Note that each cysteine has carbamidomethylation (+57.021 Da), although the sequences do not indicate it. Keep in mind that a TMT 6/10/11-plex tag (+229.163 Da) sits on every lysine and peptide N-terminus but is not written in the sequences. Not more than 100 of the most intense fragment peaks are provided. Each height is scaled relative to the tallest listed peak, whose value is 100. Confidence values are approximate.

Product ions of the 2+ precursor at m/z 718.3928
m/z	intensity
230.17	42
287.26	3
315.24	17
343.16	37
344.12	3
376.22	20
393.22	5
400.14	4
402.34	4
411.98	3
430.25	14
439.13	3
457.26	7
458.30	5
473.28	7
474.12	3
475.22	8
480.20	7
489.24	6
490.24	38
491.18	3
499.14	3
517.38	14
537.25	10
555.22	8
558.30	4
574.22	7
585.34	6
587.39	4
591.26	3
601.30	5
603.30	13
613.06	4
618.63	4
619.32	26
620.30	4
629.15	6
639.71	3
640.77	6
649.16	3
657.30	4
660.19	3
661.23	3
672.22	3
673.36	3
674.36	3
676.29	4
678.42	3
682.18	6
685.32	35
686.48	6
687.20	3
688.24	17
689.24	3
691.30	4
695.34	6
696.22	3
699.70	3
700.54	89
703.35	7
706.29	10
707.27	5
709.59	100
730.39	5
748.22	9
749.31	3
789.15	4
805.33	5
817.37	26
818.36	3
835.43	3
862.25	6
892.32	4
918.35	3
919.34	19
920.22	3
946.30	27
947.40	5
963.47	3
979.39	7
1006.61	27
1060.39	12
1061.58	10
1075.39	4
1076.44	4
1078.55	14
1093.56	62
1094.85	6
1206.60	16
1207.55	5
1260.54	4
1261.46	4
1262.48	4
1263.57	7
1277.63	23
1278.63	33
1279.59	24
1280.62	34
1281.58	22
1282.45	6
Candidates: {"LSSGNEENK": "99%"}
PTMs: only the fixed ones
Elemental formula: C54[13C]8H104N14[15N]2O22
Matched intensity: 47%
Cleavages seen: 8 of 8
Source protein: Cysteine and histidine-rich domain-containing protein 1 (CHORDC1, Q9UHD1)
Taxon: Homo sapiens
Observed mass: 1434.771 Da
Residues the ladder does not order: none
Fragment matches: 315.24 a(1); 343.16 b(1); 376.22 y(1); 402.34 a(2); 430.25 b(2); 473.28 y(2)-NH3; 474.12 y(2)-NH3 isotope; 489.24 a(3); 490.24 y(2); 491.18 y(2) isotope; 517.38 b(3); 574.22 b(4); 601.30 y(3)-H2O; 619.32 y(3); 620.30 y(3) isotope; 688.24 b(5); 689.24 b(5) isotope; 709.59 parent-H2O++; 730.39 y(4)-H2O; 748.22 y(4); 749.31 y(4) isotope; 817.37 b(6); 818.36 b(6) isotope; 919.34 y(6); 920.22 y(6) isotope; 946.30 b(7); 947.40 b(7) isotope; 1006.61 y(7); 1060.39 b(8); 1061.58 b(8) isotope; 1075.39 y(8)-H2O; 1093.56 y(8)

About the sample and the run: The biological source of the sample is Homo sapiens. Sample conditions: material: cells (streptavidin-enriched proximity-labeled proteins); genotype: doxycycline-inducible AT1R-APEX overexpression; extract: biotin-streptavidin enrichment; method: TMT multiplexed labeling, Orbitrap. enzyme=trypsin. Frag. method: CID. Fragment tolerance: 0.5 m/z.